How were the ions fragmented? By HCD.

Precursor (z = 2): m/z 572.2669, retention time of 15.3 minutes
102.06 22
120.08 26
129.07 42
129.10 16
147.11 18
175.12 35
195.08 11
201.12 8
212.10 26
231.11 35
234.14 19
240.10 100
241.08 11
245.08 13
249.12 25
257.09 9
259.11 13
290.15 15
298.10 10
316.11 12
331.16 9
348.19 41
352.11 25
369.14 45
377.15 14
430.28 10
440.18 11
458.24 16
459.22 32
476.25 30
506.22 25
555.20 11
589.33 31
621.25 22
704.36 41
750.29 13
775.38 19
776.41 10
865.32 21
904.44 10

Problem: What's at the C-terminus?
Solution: Lysine, K.

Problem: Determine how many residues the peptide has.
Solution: 10 residues in total.

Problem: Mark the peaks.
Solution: 147.11 = y1 +K | 234.14 = y2 +S | 348.19 = y3 +N | 476.25 = y4 +Q | 589.33 = y5 +I | 704.36 = y6 +D | 904.44 = y8 +EA | 240.10 = b2 +(-17.03)-QQ | 369.14 = b3 +E | 440.18 = b4 +A | 555.20 = b5 +D | 129.10 = y1-H2O | 331.16 = y3-NH3 | 458.24 = y4-H2O | 459.22 = y4-NH3 | 352.11 = b3-NH3 | 212.10 = a2 | 298.10 = int EAD-H2O | 316.11 = int EAD | 102.06 = Imm-E

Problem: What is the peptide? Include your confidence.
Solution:
- (-17.03)-QQEADIQNSK - 99%

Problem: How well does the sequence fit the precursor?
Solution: The computed m/z is 572.2675; the error is therefore -1.0 ppm.